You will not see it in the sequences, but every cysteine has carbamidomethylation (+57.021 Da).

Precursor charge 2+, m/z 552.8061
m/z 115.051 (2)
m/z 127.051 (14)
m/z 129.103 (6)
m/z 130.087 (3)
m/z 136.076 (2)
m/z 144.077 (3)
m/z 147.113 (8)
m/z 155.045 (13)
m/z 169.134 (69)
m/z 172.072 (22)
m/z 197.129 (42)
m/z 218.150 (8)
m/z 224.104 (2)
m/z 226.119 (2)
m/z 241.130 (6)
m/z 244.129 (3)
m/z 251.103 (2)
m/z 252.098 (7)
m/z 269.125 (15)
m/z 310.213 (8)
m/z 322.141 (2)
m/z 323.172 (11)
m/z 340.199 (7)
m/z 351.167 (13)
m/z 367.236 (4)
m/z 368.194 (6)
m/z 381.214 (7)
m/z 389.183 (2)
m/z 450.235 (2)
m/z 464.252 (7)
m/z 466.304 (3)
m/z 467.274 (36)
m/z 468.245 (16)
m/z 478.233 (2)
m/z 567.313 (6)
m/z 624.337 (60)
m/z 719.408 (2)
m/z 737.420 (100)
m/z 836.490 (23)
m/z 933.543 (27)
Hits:
1. GNPVLGVSYAK (secure)
Elemental formula: C50H81N13O15
Intensity explained: 94%
Bond coverage: 9 of 10
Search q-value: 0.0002
Measured neutral mass: 1103.598 Da
Residues whose order the peaks leave open: G1-N2
Fragment ions:
147.113 y1
218.150 y2
381.214 y3
468.245 y4
567.313 y5
624.337 y6
737.420 y7
836.490 y8
933.543 y9
467.274 y9^2
172.072 b2
269.125 b3
368.194 b4
129.103 y1-H2O
130.087 y1-NH3
450.235 y4-H2O
719.408 y7-H2O
155.045 b2-NH3
252.098 b3-NH3
351.167 b4-NH3
464.252 b5-NH3
144.077 a2
241.130 a3
340.199 a4
169.134 int PV-CO
197.129 int PV
226.119 int GVS-H2O
244.129 int GVS
251.103 int SY
310.213 int PVL
322.141 int SYA
367.236 int PVLG
466.304 int PVLGV
136.076 imm Y

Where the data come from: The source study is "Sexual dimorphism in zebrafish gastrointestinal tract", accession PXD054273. The material is from Danio rerio. The sample: material: gastrointestinal tract. Proteins were digested with trypsin. The instrument in this experiment was Q Exactive HF; ions were fragmented by HCD.